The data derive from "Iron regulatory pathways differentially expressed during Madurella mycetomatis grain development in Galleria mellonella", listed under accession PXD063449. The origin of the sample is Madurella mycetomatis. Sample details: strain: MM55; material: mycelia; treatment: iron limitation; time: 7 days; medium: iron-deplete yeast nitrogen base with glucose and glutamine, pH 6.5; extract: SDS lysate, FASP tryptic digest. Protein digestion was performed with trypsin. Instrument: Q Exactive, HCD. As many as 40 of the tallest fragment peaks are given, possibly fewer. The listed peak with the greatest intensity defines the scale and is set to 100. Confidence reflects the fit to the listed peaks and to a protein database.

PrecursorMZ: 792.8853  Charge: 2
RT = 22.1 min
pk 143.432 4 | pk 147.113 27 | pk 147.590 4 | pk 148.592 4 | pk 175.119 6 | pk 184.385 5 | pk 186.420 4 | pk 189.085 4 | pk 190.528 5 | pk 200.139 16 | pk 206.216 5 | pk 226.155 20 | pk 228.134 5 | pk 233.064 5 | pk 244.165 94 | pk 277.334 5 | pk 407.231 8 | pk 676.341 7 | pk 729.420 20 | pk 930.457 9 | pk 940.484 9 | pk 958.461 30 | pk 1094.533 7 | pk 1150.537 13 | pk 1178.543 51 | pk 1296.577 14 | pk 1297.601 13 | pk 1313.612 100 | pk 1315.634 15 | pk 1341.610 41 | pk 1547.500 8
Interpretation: NLTRDETQYGYPK 90%
Modifications: none
Precursor mass error: -1.2 ppm
Share of listed intensity explained: 70%
Protein's organism: Madurella mycetomatis
Measured neutral mass: 1583.756 Da
Specificity: one end was not made by the enzyme
Order taken from the database: N1-L2, T3-Q8, Y9-G10
What each peak is: y1 = 147.113; a2 = 200.139; y2-H2O = 226.155; b2 = 228.134; y2 = 244.165; y3 = 407.231; b8 = 958.461; b10 = 1178.543; a11 = 1313.612; b11 = 1341.610